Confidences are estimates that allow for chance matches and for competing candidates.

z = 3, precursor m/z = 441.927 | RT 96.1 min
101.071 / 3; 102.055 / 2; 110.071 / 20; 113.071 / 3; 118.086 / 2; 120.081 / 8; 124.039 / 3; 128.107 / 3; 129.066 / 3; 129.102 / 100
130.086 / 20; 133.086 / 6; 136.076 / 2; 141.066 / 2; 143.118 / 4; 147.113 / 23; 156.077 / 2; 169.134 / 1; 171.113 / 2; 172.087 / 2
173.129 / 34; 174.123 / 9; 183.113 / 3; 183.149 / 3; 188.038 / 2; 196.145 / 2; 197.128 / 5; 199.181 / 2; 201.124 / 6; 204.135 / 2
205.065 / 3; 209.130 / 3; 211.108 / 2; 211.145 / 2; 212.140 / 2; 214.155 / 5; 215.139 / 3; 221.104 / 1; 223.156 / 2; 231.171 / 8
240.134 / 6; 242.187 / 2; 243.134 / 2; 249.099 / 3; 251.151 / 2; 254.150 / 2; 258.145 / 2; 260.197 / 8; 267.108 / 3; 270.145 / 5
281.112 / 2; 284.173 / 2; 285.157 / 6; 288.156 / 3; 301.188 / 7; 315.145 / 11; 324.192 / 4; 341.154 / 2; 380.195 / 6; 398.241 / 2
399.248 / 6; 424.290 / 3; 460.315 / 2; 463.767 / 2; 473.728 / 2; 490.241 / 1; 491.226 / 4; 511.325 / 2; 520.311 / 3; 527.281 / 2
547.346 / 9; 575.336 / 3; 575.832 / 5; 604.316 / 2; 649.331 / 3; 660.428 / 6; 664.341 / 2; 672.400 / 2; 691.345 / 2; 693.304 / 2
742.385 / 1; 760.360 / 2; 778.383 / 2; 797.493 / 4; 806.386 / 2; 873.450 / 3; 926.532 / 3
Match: [Carbamidomethyl]-VQIEHISSLIK [likely, 75%]
Measured neutral mass: 1322.759 Da
Peak identities:
147.11 → y1
260.20 → y2
460.32 → y4
547.35 → y5
660.43 → y6
797.49 → y7
399.25 → y7++
926.53 → y8
463.77 → y8++
520.31 → y9++
285.16 → b2
398.24 → b3
527.28 → b4
664.34 → b5
130.09 → y1-NH3
242.19 → y2-H2O
575.34 → y10-H2O++
575.83 → y10-NH3++
129.10 → a1
173.13 → internal-IS-CO
183.11 → internal-IS-H2O
201.12 → internal-IS
215.14 → internal-IE-CO
223.16 → internal-HI-CO
243.13 → internal-IE
249.10 → internal-EH-H2O
251.15 → internal-HI
267.11 → internal-EH
270.15 → internal-ISS-H2O
288.16 → internal-ISS
380.20 → internal-IEH
101.07 → immonium Q
102.06 → immonium E
110.07 → immonium H

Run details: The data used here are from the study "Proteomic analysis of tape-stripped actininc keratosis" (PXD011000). In terms of species, the sample is from Homo sapiens. The study evaluates tape stripping of the stratum corneum as a non-invasive way to profile the skin proteome in actinic keratosis. Tape strips from lesional and normal skin of five patients were analysed by label-free LC-MS/MS, each in two technical replicate injections. The sample: material: skin stratum corneum (tape strip); clinical group: actinic keratosis lesion. Digest: trypsin. Note that the data were acquired on Q Exactive with HCD fragmentation.